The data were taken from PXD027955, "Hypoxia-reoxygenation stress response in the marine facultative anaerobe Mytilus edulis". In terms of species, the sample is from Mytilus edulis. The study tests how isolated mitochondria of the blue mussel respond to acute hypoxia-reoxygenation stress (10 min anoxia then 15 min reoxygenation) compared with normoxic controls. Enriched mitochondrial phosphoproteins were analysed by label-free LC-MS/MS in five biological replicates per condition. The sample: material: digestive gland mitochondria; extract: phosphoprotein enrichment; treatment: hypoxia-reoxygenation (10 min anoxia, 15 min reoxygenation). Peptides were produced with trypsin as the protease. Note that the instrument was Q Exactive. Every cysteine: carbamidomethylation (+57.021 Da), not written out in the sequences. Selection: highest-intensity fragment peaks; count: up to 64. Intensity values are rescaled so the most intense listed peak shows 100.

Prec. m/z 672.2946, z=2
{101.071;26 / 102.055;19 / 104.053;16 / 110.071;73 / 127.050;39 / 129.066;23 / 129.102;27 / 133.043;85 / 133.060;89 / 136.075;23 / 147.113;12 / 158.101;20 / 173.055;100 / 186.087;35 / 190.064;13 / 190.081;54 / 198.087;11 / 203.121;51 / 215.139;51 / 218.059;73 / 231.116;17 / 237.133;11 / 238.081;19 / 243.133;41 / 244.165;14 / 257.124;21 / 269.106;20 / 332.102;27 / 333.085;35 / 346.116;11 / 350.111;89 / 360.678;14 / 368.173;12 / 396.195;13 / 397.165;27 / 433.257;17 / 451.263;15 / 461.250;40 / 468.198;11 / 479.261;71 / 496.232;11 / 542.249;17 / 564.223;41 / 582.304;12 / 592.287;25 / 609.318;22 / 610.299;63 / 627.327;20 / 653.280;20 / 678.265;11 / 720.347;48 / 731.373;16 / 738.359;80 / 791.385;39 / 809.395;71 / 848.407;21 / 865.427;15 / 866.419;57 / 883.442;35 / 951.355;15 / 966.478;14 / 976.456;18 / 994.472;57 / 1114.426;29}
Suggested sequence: EIVHMQAGQCGN, probability 99%
Chemical formula: C53H86N18O19S2
Monoisotopic mass: 1342.5758 Da
Mass error: -0.9 ppm
Explained intensity: 77%
Bonds covered: 9 of 11
Peptide ends: one end was not made by the enzyme
Fragment assignments:
  101.071 immonium Q
  102.055 a_1
  104.053 immonium M
  110.071 immonium H
  129.066 int(AG)
  133.043 immonium C(cam)
  133.060 y_1
  173.055 y_2-NH3
  186.087 int(GQ)
  190.064 int(CG-CO)
  190.081 y_2
  215.139 a_2
  218.059 int(CG)
  237.133 int(VH)
  243.133 b_2
  257.124 int(QAG)
  269.106 int(HM)
  332.102 y_3-H2O
  333.085 y_3-NH3
  346.116 int(GQC)
  350.111 y_3
  360.678 b_6-H2O^2
  368.173 int(VHM)
  396.195 b_7-H2O^2
  397.165 int(HMQ)
  451.263 a_4
  461.250 b_4-H2O
  468.198 int(HMQA)
  479.261 b_4
  496.232 int(VHMQ)
  582.304 a_5
  592.287 b_5-H2O
  610.299 b_5
  720.347 b_6-H2O
  738.359 b_6
  791.385 b_7-H2O
  809.395 b_7
  848.407 b_8-H2O
  866.419 b_8
  966.478 a_9
  976.456 b_9-H2O
  994.472 b_9